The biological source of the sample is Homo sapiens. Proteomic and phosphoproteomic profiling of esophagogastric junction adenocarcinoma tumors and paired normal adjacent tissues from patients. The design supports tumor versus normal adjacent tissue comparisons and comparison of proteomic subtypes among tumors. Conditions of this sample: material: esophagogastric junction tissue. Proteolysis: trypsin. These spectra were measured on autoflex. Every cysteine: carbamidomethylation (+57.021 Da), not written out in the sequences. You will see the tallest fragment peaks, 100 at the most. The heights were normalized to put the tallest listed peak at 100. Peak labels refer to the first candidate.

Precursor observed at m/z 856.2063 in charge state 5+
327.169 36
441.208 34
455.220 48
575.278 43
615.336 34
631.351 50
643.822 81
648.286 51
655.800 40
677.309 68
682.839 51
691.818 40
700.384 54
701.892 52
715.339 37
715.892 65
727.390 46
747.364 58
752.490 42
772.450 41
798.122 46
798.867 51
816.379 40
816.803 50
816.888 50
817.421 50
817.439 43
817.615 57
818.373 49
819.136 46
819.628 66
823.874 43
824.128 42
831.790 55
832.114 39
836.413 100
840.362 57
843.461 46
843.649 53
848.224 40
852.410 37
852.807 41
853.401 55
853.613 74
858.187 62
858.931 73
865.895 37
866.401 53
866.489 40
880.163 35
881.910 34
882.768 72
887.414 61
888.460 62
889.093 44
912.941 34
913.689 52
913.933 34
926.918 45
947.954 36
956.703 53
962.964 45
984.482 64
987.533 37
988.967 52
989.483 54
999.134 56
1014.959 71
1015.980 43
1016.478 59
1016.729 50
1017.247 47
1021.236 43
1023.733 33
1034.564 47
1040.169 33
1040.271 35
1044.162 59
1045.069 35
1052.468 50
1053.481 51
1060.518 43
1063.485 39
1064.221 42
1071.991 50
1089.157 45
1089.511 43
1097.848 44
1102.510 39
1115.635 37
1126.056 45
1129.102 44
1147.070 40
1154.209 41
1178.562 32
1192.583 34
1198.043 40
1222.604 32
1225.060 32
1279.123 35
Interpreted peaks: 631.351 y6, 817.439 y7, 888.460 y8, 987.533 y9, 1014.959 y18^2+, 1192.583 y21^2+, 327.169 b3, 455.220 b4, 575.278 b11^2+, 747.364 b14^2+, 1154.209 b32^3+, 691.818 y12-NH3^2+, 853.401 b16-H2O^2+, 881.910 b17-H2O^2+, 852.807 precursor-NH3^5+
Leading candidate: TPQQGAQTSLHCALTEGLEILSGNHFSDCHVAWVSAQAR, 90%
Mods: only the fixed ones
Formula: C182H282N56O60S2
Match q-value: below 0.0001
From protein: Retinol dehydrogenase 11 (RDH11, Q8TC12)
Protein positions: 259-297
Species: Homo sapiens
Order not shown by the fragments: T1-Q3, G5-H11, C12-L14, T15-L18, E19-L21, S22-H30, V34-R39